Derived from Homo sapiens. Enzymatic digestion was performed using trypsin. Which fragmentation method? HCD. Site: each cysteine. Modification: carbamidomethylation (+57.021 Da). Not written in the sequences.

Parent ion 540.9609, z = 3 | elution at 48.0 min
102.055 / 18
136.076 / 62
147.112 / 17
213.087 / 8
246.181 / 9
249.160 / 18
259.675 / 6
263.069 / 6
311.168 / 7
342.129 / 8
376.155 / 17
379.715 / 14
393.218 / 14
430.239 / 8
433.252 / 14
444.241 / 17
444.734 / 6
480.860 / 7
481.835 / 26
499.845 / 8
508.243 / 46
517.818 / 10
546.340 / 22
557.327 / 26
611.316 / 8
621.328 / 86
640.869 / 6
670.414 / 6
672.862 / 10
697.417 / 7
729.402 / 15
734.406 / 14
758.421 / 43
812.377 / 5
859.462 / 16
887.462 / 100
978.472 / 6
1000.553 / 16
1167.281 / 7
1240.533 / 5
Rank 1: YLRIPDEIIDM(ox)VK (confidence 99%)
PTMs: oxidation on M11
Elemental formula: C73H121N17O22S
Calculated monoisotopic mass: 1619.8593 Da
Precursor error: +1.0 ppm
Backbone bonds with an ion: 12 of 12
Organism: Homo sapiens
Measured neutral mass: 1619.861 Da
Stretches of unproven order: none
Interpreted peaks: 102.055 immonium E, 136.076 immonium Y, 147.112 y1, 213.087 int. PD, 246.181 y2, 249.160 a2, 263.069 int. DM(ox), 311.168 y5++, 342.129 int. PDE, 376.155 int. IDM(ox), 379.715 b6++, 393.218 y3, 433.252 b3, 444.241 b7++, 508.243 y4, 546.340 b4, 557.327 b9++, 621.328 y5, 670.414 y6-CH4SO, 672.862 y11++, 729.402 y12++, 734.406 y6, 758.421 b6, 859.462 a7, 887.462 b7, 978.472 y8, 1000.553 b8